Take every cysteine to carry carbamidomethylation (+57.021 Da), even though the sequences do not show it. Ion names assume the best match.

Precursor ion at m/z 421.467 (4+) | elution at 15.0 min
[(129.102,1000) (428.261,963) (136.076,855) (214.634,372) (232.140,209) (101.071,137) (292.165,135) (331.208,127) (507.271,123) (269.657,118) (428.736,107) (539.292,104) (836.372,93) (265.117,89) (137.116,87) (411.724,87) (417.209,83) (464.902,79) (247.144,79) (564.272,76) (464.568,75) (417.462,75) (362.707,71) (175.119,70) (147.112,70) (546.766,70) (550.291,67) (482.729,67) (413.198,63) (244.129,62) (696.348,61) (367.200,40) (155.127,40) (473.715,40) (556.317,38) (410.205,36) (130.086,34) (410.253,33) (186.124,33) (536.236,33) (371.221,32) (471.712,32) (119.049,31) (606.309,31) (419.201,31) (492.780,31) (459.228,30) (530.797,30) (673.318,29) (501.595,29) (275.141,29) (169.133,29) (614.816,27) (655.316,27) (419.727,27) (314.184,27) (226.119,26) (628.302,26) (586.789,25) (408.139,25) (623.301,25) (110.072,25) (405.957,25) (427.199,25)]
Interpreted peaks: imm. Q 101.07, imm. Y 136.08, y1 175.12, int GK 186.12, y4(2+) 214.63, int QP 226.12, y2 232.14, int DK 244.13, b2-NH3 275.14, b2 292.17, y3-NH3 314.18, y3 331.21, y7-NH3(2+) 362.71, y10(3+) 367.20, y7(2+) 371.22, int YED 408.14, y4-H2O 410.25, p-NH3(4+) 417.21, p-NH3(4+) 13C 417.46, b10(3+) 419.20, y8-H2O(2+) 419.73, y4 428.26, y8(2+) 428.74, y12(3+) 464.57, y12(3+) 13C 464.90, b7(2+) 471.71, y9(2+) 492.78, y13(3+) 507.27, int KYED 536.24, y5-NH3 539.29, y10(2+) 550.29, y5 556.32, b9(2+) 564.27, y11-NH3(2+) 606.31, y11(2+) 614.82, b10(2+) 628.30, y12(2+) 696.35
Interpretation: YKYEDKDGKQPVGR
Probability: 99%
Explained intensity: 66% | Precursor neutral mass: 1681.839 Da | Residues whose order the peaks leave open: G8-K9

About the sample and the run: The sample material stems from Homo sapiens. Peptides were produced with trypsin as the protease. Fragmentation = HCD.